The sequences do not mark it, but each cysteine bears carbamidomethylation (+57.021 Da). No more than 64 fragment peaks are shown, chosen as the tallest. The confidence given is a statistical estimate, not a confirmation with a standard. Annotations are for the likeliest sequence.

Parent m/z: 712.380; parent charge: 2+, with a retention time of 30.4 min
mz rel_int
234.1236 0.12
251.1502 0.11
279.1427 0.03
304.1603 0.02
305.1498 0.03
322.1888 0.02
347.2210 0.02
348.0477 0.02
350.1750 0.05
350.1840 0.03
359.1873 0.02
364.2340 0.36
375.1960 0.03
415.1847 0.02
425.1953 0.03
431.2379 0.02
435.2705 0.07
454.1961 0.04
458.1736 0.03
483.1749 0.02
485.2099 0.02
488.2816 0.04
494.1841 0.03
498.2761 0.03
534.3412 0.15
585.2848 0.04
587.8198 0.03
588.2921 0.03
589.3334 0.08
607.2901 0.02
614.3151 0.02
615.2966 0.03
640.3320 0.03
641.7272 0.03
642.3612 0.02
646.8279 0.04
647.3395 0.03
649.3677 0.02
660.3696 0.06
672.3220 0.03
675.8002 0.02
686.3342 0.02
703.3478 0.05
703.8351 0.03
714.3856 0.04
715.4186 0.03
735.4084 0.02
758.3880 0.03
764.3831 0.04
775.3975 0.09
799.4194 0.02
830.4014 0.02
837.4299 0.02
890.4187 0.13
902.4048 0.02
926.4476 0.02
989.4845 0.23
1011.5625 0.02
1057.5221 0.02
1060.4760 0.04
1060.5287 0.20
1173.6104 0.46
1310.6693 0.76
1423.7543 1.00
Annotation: 304.1603 -> y2; 375.1960 -> y3; 488.2816 -> y4; 589.3334 -> y5; 660.3696 -> y6; 775.3975 -> y7; 890.4187 -> y8; 989.4845 -> y9; 1060.5287 -> y10; 1173.6104 -> y11; 1310.6693 -> y12; 251.1502 -> b2; 364.2340 -> b3; 435.2705 -> b4; 534.3412 -> b5; 649.3677 -> b6; 764.3831 -> b7; 642.3612 -> y6-18; 646.8279 -> y12-18^2+; 1423.7543 -> parent; 322.1888 -> int. HLA
Proposed peptide: IHLAVDDATLAER (0.99)
Monoisotopic mass: 1422.7467 Da
Share of listed intensity explained: 76%
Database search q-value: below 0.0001
Precursor neutral mass: 1422.745 Da
Residues whose order the peaks leave open: E12-R13

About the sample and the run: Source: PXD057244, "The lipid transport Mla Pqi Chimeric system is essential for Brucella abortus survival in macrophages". Sampled organism(s): Brucella abortus. Conditions of this sample: material: cell lysate; extract: Strep-tag affinity pull-down of MpcA (MagStrep XT beads). The digesting enzyme was trypsin. Data were collected on timsTOF Pro.